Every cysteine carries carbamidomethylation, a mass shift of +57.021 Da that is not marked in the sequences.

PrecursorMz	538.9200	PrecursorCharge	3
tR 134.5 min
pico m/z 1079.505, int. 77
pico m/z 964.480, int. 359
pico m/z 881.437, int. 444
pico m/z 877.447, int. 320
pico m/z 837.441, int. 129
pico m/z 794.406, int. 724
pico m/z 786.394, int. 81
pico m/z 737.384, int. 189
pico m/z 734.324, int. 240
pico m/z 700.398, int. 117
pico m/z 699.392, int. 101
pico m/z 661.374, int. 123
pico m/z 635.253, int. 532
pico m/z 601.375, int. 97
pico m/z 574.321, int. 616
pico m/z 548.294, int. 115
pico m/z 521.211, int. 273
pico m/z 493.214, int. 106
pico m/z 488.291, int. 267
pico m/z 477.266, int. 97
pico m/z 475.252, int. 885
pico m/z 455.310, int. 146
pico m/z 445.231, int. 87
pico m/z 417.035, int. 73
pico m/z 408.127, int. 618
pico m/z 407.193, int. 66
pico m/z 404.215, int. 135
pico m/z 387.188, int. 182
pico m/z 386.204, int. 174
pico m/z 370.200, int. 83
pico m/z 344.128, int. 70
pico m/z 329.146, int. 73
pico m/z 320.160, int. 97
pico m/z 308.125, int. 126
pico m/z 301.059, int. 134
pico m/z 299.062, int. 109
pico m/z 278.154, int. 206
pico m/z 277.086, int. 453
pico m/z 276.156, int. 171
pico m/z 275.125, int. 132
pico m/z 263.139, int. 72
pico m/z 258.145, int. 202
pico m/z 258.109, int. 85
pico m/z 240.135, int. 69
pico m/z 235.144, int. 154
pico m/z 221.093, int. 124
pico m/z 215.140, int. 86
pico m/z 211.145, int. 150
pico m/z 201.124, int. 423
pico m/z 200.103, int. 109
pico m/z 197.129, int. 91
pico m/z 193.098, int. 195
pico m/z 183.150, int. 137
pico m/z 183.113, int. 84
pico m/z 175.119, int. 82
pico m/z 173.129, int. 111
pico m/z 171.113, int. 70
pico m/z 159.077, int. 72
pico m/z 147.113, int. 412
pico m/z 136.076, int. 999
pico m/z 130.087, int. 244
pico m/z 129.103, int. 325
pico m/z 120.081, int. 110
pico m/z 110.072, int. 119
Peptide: M[Oxidation]EMINVSGYVAQEK 0.90
PTMs: oxidation on M1 | Chemical formula: C68H111N17O24S2 | Monoisotopic mass: 1613.7429 Da | Mass error: -2.9 ppm | Matched intensity: 68% | From protein: Lon protease homolog, mitochondrial (LONP1, P36776) | Residues the ladder does not order: M1-E2
Fragment assignments: 147.11 (y1), 276.16 (y2), 404.22 (y3), 475.25 (y4), 574.32 (y5), 737.38 (y6), 794.41 (y7), 881.44 (y8), 277.09 (b2), 408.13 (b3), 521.21 (b4), 635.25 (b5), 734.32 (b6), 129.10 (y1-H2O), 130.09 (y1-NH3), 258.15 (y2-H2O), 386.20 (y3-H2O), 387.19 (y3-NH3), 344.13 (b3-CH4SO), 493.21 (a4), 171.11 (int. VA), 193.10 (int. GY-CO), 200.10 (int. AQ), 221.09 (int. GY), 235.14 (int. YV-CO), 258.11 (int. QE), 263.14 (int. YV), 308.13 (int. SGY), 320.16 (int. GYV), 329.15 (int. AQE), 407.19 (int. VSGY), 136.08 (imm. Y)

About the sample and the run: The origin of the sample is Homo sapiens. Sample details: strain: HEK293T; material: cells; method: Q Exactive, data-dependent MS/MS. Digest: trypsin. Peptides were fragmented with HCD.